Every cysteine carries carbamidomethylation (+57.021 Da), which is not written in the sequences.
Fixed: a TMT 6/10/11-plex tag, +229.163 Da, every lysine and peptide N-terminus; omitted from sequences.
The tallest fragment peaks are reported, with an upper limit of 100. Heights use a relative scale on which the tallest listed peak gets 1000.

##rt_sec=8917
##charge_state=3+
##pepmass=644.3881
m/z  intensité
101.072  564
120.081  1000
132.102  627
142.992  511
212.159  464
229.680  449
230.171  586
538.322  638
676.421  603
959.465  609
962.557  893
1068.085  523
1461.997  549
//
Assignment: VFSLATNLIAIEAQVL (60%)
Matched peaks: 101.072 (Imm-Q), 120.081 (Imm-F), 132.102 (y(1)), 230.171 (intact tag), 676.421 (b(4)), 962.557 (b(7))

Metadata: Species of origin: Canis lupus familiaris. Recorded for this sample: material: blood plasma. The peptides result from digestion with trypsin. Source instrument: Q Exactive Plus.